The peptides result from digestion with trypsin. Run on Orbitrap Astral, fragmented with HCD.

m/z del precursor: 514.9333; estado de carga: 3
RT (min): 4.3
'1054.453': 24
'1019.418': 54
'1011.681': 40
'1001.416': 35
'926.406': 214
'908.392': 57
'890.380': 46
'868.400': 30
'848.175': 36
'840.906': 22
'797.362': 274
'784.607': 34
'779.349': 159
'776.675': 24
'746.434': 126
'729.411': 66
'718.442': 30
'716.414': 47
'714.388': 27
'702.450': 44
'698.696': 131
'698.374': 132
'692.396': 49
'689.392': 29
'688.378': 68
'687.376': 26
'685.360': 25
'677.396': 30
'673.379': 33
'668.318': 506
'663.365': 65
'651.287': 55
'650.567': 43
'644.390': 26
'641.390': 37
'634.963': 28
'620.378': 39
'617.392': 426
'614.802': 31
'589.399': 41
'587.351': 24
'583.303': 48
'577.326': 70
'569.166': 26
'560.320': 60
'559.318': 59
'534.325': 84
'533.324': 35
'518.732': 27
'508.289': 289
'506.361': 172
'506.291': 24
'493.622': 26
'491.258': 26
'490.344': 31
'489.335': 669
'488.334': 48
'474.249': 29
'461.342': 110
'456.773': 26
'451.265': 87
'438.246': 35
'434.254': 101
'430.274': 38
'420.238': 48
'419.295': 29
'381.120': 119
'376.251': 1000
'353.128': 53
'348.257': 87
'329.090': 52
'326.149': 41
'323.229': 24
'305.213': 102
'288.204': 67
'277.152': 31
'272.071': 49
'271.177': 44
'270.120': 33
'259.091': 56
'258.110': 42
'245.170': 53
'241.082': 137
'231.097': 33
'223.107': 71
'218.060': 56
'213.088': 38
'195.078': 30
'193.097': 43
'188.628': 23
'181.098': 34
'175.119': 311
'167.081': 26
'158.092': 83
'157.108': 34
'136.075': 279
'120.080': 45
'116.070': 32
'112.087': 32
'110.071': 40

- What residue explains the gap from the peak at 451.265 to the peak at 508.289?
  With a residue mass of 57.021, glycine (G) matches the gap of 57.024.

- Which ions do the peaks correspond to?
  - y1 +R, 175.119
- y2 +L, 288.204
- y3 +Y, 451.265
- y4 +G, 508.289
- y5 +C(cam), 668.318
- y6 +E, 797.362
- y7 +E, 926.406
- y8 +Q, 1054.453
- b1 +(tmtpro)-A, 376.251
- b2 +L, 489.335
- b3 +Q, 617.392
- b4 +E, 746.434
- y1-H2O, 157.108
- y1-NH3, 158.092
- y2-NH3, 271.177
- y4-NH3, 491.258
- y5-NH3, 651.287
- y5-NH3²⁺, 326.149
- y6-H2O, 779.349
- y7-H2O, 908.392
- y8-H2O²⁺, 518.732
- b4-NH3, 729.411
- a1, 348.257
- a2, 461.342
- a3, 589.399
- a4, 718.442
- internal C(cam)G, 218.060
- internal EE-CO, 231.097
- internal EE-H2O, 241.082
- internal QE, 258.110
- internal EE, 259.091
- internal YL, 277.152
- internal C(cam)GY, 381.120
- R-NH3 immonium, 112.087
- Y immonium, 136.075
- cleaved tag, 305.213

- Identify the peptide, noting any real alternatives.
  (tmtpro)-ALQEEC(cam)GYLR (0.99)